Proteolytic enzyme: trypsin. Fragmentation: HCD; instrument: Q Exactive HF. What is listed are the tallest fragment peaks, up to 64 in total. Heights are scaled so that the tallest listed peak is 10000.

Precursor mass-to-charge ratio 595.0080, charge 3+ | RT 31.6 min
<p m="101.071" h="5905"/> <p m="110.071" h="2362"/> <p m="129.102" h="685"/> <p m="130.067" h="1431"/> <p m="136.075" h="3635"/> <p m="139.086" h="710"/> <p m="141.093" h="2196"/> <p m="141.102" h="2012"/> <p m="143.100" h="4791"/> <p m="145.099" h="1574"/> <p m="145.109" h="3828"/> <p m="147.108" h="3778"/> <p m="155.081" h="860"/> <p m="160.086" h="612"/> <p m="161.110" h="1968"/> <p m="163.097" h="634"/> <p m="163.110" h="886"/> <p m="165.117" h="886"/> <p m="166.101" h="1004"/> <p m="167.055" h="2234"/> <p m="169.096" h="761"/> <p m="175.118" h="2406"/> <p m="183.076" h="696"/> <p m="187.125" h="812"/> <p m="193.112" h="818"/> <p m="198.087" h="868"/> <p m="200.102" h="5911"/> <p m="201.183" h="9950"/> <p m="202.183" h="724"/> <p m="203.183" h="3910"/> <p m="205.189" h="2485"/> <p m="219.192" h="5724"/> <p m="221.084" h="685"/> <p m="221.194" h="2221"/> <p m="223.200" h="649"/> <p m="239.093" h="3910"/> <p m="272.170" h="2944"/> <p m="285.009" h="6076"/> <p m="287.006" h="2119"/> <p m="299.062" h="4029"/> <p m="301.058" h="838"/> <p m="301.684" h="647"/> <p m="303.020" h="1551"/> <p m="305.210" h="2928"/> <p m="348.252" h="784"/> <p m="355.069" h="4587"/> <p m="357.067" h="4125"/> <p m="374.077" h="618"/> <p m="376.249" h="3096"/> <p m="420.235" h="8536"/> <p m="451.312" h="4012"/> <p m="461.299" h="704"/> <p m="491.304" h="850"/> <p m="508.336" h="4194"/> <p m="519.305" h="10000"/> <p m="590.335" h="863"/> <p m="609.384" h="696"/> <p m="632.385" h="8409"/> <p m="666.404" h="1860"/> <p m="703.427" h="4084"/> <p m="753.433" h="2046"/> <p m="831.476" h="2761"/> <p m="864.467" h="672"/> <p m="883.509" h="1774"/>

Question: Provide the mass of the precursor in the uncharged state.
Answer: From (m/z − 1.00728) × 3 we get 1782.002 Da.

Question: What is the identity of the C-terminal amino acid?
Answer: K = lysine.

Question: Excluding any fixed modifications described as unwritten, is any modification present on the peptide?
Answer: Yes, record an iTRAQ 8-plex tag on the N-terminus and an iTRAQ 8-plex tag on K12.

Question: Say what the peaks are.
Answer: Q immonium 101.071, intact tag 305.210, b1 420.235, y1 451.312, a2 491.304, y2 508.336, b2 519.305, y3 609.384, b3 632.385, y4 666.404, b4 703.427, y5 753.433, b5 831.476, y6-NH3 864.467

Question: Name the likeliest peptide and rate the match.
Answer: (itraq8)-DVIAQAQSGTGK(itraq8) (high)